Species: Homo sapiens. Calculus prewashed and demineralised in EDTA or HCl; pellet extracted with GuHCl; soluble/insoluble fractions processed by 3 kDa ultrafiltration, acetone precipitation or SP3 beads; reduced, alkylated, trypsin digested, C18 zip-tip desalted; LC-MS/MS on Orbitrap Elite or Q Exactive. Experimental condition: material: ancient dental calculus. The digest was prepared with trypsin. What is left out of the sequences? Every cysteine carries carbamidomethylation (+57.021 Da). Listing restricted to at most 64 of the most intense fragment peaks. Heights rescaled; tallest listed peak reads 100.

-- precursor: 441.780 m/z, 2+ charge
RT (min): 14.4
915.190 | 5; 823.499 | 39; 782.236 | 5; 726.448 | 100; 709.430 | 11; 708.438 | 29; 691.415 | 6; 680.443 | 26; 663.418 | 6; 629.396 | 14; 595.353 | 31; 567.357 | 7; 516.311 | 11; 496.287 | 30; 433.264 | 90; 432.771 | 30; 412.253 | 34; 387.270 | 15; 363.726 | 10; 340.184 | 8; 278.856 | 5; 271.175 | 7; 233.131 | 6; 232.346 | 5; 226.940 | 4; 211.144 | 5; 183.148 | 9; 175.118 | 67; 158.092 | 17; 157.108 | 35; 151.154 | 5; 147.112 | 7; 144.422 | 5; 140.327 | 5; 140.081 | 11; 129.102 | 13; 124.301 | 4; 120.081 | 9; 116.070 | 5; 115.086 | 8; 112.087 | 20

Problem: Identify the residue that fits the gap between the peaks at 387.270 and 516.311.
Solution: The spacing of 129.041 matches glutamine (Q) with deamidation, whose residue mass is 129.043.

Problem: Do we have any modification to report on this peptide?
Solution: Yes (deamidation on Q4).

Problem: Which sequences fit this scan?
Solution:
1. RPLQ[Deamidated]VLR (prob. 0.99)

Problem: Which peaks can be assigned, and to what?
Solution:
y(6) 726.448
precursor-NH3++ 433.264
y(1) 175.118
y(1)-H2O 157.108
b(5) 595.353
b(4) 496.287
precursor-H2O++ 432.771
b(6) 708.438
a(6) 680.443
imm(R-NH3) 112.087
y(1)-NH3 158.092
y(3) 387.270
y(5) 629.396
y(4) 516.311
y(6)++ 363.726
int PL-CO 183.148
int PLQ[Deamidated] 340.184
a(5) 567.357
y(2)-NH3 271.175
b(6)-NH3 691.415
int PL 211.144

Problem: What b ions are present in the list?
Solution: b4, b5 and b6.

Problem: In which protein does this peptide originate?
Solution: Cystatin-S (CST4, P01036), residues 66 to 72.